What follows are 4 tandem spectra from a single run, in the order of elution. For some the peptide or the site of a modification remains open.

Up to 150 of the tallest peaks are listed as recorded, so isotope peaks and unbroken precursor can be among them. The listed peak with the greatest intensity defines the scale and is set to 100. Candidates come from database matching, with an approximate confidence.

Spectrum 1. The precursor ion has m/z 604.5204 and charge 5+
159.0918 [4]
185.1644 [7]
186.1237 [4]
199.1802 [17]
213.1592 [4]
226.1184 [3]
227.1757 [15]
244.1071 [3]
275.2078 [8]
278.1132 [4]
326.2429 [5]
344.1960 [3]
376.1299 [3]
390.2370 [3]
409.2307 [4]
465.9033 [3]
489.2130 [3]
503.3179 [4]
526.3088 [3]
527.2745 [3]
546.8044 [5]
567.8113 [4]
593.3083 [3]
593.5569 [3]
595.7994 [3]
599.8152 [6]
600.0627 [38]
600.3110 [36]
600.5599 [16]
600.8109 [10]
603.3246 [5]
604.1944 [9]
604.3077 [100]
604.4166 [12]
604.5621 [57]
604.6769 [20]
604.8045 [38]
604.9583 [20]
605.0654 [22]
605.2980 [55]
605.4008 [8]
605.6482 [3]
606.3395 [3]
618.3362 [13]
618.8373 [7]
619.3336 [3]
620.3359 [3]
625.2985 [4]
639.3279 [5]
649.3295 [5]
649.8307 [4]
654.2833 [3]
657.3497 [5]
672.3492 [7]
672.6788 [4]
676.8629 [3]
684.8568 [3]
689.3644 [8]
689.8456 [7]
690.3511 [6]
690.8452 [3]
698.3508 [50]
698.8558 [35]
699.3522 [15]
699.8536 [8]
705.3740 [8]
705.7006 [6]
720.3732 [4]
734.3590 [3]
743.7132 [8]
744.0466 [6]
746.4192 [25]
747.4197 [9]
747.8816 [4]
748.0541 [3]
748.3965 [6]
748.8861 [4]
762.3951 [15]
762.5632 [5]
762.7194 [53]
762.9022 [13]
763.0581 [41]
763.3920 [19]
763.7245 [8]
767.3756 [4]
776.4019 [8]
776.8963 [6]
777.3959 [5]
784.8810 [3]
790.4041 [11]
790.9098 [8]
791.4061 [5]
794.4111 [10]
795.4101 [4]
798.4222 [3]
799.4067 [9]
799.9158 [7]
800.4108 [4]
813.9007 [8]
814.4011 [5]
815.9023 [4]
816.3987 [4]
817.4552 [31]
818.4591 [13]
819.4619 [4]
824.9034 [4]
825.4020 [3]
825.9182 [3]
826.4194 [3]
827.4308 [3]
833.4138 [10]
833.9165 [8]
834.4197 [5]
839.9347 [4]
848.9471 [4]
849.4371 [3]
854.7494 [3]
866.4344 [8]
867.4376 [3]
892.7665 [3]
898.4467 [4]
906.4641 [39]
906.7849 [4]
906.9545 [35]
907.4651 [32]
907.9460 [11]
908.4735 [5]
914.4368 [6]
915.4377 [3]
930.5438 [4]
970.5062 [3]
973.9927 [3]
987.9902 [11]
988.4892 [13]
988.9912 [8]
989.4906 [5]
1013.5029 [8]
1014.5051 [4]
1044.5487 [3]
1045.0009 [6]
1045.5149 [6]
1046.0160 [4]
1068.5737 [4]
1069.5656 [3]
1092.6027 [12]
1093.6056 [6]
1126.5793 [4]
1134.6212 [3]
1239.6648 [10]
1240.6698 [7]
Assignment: ILVLVSHSQDFLNGVC(cam)TNIIHMHNKK selected as M+1 [tentative, 45%]; else ILVLVSHSQDFLN(deam)GVC(cam)TNIIHMHNKK [speculative, 35%]
The 1 Da shift has two readings: isotope or deamidation.
Measured neutral mass: 3017.566 Da (M+1 peak)
Peak annotations for the leading candidate: 199.18: a2 | 227.18: b2 | 275.21: y2 | 326.24: b3 | 376.13: C(cam)TN internal | 465.90: y11+++ | 489.21: C(cam)TNI internal | 526.31: y4 | 546.80: b10++ | 567.81: y9++ | 618.34: y10++ | 618.84: y10++ iso1 | 619.33: y10++ iso2 | 657.35: y5 | 689.85: y11-NH3++ | 690.35: y11-NH3++ iso1 | 698.35: y11++ | 698.86: y11++ iso1 | 699.35: y11++ iso2 | 699.85: y11++ iso3 | 747.88: y12++ | 776.40: y13++ | 794.41: y6 | 795.41: y6 iso1 | 824.90: y14-NH3++ | 825.40: y14-NH3++ iso1 | 833.41: y14++ | 833.92: y14++ iso1 | 834.42: y14++ iso2 | 1092.60: b10 | 1093.61: b10 iso1 | 1134.62: y9 | 1239.66: b11 | 1240.67: b11 iso1

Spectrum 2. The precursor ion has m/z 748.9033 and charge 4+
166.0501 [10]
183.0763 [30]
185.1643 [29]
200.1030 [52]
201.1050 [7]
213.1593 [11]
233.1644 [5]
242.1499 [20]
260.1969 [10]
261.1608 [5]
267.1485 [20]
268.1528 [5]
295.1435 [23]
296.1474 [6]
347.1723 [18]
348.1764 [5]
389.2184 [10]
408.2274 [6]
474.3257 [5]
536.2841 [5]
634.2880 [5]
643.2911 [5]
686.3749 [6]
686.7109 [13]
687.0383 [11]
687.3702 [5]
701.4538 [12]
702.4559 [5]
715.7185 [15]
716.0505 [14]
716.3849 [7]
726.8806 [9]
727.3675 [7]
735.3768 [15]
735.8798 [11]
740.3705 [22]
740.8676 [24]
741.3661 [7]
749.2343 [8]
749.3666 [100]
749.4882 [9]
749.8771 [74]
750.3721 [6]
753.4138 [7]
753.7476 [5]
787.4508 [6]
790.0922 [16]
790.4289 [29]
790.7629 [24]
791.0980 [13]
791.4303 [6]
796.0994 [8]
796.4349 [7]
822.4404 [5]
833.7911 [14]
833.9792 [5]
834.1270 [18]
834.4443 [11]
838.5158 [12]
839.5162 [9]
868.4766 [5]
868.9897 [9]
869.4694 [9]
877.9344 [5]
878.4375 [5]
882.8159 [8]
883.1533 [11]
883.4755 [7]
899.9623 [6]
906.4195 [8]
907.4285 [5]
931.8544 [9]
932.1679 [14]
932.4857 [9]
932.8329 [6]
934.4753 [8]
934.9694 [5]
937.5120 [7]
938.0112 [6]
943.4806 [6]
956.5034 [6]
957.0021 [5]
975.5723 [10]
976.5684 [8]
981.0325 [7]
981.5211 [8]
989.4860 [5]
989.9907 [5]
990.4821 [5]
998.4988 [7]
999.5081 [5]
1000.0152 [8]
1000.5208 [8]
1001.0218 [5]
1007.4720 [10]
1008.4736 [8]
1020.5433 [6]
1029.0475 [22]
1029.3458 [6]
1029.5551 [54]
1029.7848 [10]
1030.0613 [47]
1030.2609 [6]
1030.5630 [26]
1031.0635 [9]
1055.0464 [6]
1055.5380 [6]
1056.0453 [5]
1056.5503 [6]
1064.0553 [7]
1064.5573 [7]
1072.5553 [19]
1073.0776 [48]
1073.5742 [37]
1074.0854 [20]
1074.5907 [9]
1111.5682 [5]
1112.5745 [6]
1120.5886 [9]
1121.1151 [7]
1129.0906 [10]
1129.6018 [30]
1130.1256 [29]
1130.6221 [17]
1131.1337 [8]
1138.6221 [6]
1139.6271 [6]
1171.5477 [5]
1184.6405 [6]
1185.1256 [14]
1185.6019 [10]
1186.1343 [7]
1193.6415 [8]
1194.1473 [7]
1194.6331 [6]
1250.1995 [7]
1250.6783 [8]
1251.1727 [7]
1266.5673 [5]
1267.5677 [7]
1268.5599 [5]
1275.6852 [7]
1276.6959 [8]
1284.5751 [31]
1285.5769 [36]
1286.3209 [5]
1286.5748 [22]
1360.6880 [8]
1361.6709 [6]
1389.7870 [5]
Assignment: unknown
Measured neutral mass: 2991.584 Da

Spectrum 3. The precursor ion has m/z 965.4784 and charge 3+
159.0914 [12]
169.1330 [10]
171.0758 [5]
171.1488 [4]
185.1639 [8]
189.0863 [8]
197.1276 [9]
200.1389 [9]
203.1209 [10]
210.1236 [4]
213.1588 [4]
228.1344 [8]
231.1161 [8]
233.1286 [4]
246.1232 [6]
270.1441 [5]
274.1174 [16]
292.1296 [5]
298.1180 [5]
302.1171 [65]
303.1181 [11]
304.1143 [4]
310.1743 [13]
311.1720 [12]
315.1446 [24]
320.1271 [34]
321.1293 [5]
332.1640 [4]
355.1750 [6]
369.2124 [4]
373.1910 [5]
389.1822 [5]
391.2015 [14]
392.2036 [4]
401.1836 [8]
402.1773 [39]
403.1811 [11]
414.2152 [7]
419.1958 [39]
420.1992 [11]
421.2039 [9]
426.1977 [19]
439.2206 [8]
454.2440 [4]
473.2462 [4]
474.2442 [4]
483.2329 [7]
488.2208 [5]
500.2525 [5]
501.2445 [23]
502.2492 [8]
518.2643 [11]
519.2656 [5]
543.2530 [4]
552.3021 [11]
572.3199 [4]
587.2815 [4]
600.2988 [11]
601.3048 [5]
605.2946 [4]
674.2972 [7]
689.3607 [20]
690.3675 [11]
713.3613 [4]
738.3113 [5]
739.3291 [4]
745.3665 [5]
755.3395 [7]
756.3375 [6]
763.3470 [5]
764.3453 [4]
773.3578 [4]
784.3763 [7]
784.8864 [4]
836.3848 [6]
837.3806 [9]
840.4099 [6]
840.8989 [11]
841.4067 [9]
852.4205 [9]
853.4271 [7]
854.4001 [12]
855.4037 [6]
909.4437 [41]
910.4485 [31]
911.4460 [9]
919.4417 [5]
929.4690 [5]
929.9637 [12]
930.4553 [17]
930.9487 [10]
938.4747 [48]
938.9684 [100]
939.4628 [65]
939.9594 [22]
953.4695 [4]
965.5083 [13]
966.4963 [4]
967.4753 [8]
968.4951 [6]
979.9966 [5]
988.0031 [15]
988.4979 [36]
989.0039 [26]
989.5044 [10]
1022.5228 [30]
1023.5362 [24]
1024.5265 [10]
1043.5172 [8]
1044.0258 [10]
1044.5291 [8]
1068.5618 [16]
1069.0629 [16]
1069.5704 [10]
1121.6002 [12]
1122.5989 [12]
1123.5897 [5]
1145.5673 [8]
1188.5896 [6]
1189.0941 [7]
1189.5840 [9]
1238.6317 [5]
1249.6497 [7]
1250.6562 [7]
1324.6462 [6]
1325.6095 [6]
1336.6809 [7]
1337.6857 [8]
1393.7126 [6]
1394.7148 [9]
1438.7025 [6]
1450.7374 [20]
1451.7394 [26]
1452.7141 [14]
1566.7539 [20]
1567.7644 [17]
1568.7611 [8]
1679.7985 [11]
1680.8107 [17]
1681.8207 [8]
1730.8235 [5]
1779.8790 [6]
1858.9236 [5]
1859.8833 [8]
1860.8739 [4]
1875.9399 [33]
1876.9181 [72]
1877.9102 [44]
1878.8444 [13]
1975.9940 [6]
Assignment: STMVVSWQVPVNDGGSQ(deam)VIGYHLEYK [tentative, 60%]; else STMVVSWQVPVNDGGSQVIGYHLEYK selected as M+1 [speculative, 25%]
The 1 Da shift has two readings: isotope or deamidation.
Source protein: Titin (Ttn, A2ASS6); Position in protein: 27390-27415; Measured neutral mass: 2893.413 Da
Peak annotations for the leading candidate: 159.09: imm W | 169.13: VP-CO internal | 171.08: b2-H2O | 185.16: VI-CO internal | 189.09: b2 | 197.13: VP internal | 200.14: QV-CO internal | 203.12: MV-CO internal | 213.16: VI internal | 228.13: QV internal | 231.12: MV internal | 292.13: a3 | 302.12: b3-H2O | 303.12: b3-H2O iso1 | 310.17: y2 | 311.17: PVN internal | 315.14: WQ internal | 320.13: b3 | 321.13: b3 iso1 | 332.16: TMV internal | 373.19: VSW internal | 391.20: a4 | 392.20: a4 iso1 | 401.18: b4-H2O | 402.18: SWQ internal | 403.18: SWQ internal iso1 | 414.22: WQV internal | 419.20: b4 | 420.20: b4 iso1 | 426.20: PVND internal | 439.22: y3 | 500.25: b5-H2O | 501.24: VSWQ internal | 502.25: VSWQ internal iso1 | 518.26: b5 | 519.27: b5 iso1 | 552.30: y4 | 587.28: b6-H2O | 605.29: b6 | 689.36: y5 | 690.37: y5 iso1 | 773.36: b7-H2O | 840.90: y15++ | 841.41: y15++ iso1 | 852.42: y6 | 853.43: y6 iso1 | 909.44: y7 | 910.45: y7 iso1 | 911.45: y7 iso2 | 919.44: b8 | 929.96: y17-H2O++ | 930.46: y17-NH3++ | 930.95: y17-NH3++ iso1 | 938.97: y17++ | 939.46: y17++ iso1 | 939.96: y17++ iso2 | 980.00: y18-NH3++ | 988.50: y18++ | 989.00: y18++ iso1 | 989.50: y18++ iso2 | 1022.52: y8 | 1043.52: y19-H2O++ | 1044.03: y19-H2O++ iso1 | 1044.53: y19-H2O++ iso2 | 1121.60: y9 | 1122.60: y9 iso1 | 1145.57: y20++ | 1238.63: y22++ | 1250.66: y10 | 1337.69: y11 | 1394.71: y12 | 1451.74: y13 | 1566.75: y14 | 1567.76: y14 iso1 | 1568.76: y14 iso2 | 1680.81: y15 | 1681.82: y15 iso1 | 1779.88: y16 | 1858.92: y17-H2O | 1859.88: y17-NH3 | 1860.87: y17-NH3 iso1 | 1876.92: y17 | 1877.91: y17 iso1 | 1975.99: y18

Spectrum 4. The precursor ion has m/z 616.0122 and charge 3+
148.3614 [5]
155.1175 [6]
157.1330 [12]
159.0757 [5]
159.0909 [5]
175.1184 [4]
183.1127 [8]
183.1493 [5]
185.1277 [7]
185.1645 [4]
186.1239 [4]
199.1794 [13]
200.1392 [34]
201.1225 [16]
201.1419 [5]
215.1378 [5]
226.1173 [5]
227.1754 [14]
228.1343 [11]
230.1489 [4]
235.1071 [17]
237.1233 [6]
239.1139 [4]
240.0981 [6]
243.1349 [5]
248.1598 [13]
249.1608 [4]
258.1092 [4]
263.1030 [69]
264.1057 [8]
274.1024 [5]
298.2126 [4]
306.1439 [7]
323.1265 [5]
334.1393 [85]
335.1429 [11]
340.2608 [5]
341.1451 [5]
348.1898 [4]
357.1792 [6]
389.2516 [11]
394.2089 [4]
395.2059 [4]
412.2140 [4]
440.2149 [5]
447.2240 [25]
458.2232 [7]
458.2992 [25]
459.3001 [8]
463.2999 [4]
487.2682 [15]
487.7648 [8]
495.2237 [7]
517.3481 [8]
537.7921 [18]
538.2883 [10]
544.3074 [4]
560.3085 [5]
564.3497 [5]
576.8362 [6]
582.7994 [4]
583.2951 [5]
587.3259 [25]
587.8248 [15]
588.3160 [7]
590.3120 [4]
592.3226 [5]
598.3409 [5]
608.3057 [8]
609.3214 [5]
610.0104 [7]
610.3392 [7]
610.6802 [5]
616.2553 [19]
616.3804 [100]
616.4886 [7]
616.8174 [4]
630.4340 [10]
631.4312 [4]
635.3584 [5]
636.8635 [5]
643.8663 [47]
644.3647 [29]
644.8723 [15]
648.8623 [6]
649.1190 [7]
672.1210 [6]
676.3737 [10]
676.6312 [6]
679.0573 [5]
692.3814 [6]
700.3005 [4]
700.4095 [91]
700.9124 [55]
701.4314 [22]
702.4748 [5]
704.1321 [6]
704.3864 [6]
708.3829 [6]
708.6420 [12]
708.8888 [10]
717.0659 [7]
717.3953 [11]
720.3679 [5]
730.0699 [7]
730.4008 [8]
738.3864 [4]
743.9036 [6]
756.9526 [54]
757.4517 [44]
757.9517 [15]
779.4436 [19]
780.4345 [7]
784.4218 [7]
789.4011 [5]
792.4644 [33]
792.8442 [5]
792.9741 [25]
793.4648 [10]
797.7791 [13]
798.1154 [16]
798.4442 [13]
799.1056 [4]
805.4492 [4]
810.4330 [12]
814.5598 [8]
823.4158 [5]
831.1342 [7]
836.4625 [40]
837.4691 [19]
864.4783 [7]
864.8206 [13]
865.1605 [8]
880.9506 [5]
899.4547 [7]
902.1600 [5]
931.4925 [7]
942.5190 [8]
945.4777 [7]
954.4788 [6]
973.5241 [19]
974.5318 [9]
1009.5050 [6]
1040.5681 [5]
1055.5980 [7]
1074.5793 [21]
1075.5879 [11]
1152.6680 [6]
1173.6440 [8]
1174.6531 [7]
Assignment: (fo)-AYAILLVTHGPSHPITK [fair, 70%]
Measured neutral mass: 1845.015 Da
Peak annotations: 157.13: AI-CO internal | 183.11: VT-H2O internal | 185.13: AI internal | 199.18: IL-CO internal | 201.12: VT internal | 215.14: IT internal | 227.18: IL internal | 230.15: y2-H2O | 235.11: a2 | 239.11: TH internal | 248.16: y2 | 249.16: y2 iso1 | 263.10: b2 | 264.11: b2 iso1 | 298.21: AIL internal | 306.14: a3 | 334.14: b3 | 335.14: b3 iso1 | 340.26: ILL internal | 395.21: VTHG internal | 447.22: b4 | 458.30: y4 | 459.30: y4 iso1 | 487.27: y9++ | 537.79: y10++ | 560.31: b5 | 587.33: y11++ | 587.82: y11++ iso1 | 610.01: precursor-H2O+++ | 610.34: precursor-H2O+++ iso1 | 635.36: y12-NH3++ | 643.87: y12++ | 644.36: y12++ iso1 | 644.87: y12++ iso2 | 700.41: y13++ | 700.91: y13++ iso1 | 756.95: y14++ | 757.45: y14++ iso1 | 757.95: y14++ iso2 | 779.44: y7 | 792.46: y15++ | 836.46: y8 | 837.47: y8 iso1 | 973.52: y9 | 974.53: y9 iso1 | 1074.58: y10 | 1075.59: y10 iso1 | 1173.64: y11 | 1174.65: y11 iso1

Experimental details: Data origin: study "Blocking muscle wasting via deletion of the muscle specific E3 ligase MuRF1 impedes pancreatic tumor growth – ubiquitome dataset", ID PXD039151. Sample organism: Mus musculus. Conditions of this sample: material: tibialis anterior muscle (pooled); extract: diGly (K-ε-GG) ubiquitin remnant peptide enrichment. Proteolysis was carried out with trypsin. The spectra come from Orbitrap Fusion Lumos, and fragmentation was by HCD.